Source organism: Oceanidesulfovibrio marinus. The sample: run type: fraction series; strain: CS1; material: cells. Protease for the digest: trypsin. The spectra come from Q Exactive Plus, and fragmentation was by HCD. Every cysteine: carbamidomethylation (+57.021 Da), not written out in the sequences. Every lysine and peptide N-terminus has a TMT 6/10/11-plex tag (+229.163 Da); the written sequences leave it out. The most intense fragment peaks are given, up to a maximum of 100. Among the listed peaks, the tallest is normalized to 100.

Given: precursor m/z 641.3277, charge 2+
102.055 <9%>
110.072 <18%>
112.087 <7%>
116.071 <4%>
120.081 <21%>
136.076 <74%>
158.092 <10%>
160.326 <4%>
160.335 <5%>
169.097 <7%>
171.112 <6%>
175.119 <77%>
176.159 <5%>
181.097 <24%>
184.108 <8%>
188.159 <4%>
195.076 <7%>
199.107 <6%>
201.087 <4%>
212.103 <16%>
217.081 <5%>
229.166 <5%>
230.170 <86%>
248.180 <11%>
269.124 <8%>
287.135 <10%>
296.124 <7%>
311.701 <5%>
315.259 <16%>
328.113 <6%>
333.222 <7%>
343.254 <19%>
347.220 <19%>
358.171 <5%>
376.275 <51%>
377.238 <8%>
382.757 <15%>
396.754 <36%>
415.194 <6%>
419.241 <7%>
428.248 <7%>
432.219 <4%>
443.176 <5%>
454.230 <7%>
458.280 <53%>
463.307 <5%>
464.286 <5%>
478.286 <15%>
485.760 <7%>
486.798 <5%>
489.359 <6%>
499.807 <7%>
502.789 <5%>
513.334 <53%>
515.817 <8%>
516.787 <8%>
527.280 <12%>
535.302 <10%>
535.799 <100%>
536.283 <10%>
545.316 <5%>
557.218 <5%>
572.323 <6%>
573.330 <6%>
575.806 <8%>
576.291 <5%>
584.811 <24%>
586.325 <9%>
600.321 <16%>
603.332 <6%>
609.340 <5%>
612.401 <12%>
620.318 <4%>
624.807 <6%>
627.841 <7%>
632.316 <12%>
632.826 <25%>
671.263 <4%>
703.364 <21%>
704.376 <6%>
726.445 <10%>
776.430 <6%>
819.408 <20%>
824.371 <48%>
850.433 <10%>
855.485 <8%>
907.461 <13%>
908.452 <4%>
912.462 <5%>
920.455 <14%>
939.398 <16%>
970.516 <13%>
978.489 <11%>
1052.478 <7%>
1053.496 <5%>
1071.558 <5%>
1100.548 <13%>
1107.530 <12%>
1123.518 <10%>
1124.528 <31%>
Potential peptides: {"LDGGMFGAER": "very strong"}
Molecular formula: C52[13C]4H89N14[15N]O17S
Mass error: +1.7 ppm
Intensity explained: 33%
Cleavages seen: 8 of 9
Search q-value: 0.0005
Observed mass: 1280.641 Da
Stretches of unproven order: none
Fragment annotation: immonium E at 102.055; immonium R-NH3 at 112.087; immonium F at 120.081; y1-NH3 at 158.092; y1 at 175.119; tag ion at 230.170; y2-NH3 at 287.135; a1 at 315.259; b1 at 343.254; y3-NH3 at 358.171; y4-NH3 at 415.194; y4 at 432.219; b2 at 458.280; b4 at 572.323; p-H2O^2+ at 632.316; b5 at 703.364; y8 at 824.371; b6 at 850.433; b7 at 907.461; y9 at 939.398; b8 at 978.489; b9 at 1107.530